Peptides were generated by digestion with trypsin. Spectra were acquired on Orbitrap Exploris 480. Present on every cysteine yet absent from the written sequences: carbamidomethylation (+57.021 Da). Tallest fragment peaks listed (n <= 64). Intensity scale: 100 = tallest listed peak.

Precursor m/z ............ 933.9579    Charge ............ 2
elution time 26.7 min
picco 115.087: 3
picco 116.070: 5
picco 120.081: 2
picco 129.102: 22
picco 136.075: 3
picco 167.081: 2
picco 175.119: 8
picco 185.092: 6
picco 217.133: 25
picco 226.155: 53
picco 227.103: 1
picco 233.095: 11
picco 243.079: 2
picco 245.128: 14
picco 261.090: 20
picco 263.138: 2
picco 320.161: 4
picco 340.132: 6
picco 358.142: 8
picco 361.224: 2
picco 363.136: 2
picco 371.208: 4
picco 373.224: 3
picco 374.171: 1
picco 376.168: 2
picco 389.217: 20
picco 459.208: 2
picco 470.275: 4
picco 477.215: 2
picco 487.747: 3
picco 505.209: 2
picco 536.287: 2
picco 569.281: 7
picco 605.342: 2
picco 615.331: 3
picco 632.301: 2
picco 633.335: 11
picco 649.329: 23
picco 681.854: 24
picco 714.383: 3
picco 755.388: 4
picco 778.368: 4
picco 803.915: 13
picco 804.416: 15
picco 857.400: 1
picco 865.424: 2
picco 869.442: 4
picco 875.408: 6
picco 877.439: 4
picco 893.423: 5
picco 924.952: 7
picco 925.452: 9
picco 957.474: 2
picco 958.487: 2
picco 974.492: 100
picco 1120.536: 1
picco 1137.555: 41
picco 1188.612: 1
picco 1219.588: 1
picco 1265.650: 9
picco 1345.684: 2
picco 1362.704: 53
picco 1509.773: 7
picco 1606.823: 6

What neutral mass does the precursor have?
Using (m/z − 1.00728) × 2, the mass is 1865.901 Da.

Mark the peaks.
175.12 is y1, 649.33 is y5, 778.37 is y6, 877.44 is y7, 974.49 is y8, 487.75 is y8++, 1137.56 is y9, 569.28 is y9++, 1265.65 is y10, 1362.70 is y11, 681.85 is y11++, 1509.77 is y12, 755.39 is y12++, 1606.82 is y13, 803.92 is y13++, 869.44 is y14++, 261.09 is b2, 358.14 is b3, 505.21 is b4, 893.42 is b7, 632.30 is y5-NH3, 957.47 is y8-NH3, 1120.54 is y9-NH3, 1345.68 is y11-NH3, 243.08 is b2-H2O, 340.13 is b3-H2O, 875.41 is b7-H2O, 233.10 is a2, 477.22 is a4, 865.42 is a7, 924.95 is p-H2O++, 925.45 is p-NH3++, 217.13 is internal-PF-CO, 226.16 is internal-PK, 227.10 is internal-EP, 245.13 is internal-PF, 373.22 is internal-FPK, 374.17 is internal-EPF, 376.17 is internal-MPF, 389.22 is internal-PKY, 470.28 is internal-PFPK, 536.29 is internal-FPKY, 633.34 is internal-PFPKY, 714.38 is internal-PKYPVE, 120.08 is F immonium, 136.08 is Y immonium, 804.42 is y13++ 13C

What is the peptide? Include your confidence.
EMPFPKYPVEPFTER - 99%

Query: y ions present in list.
y1, y5, y6, y7, y8, y9, y10, y11, y12, y13 and y14.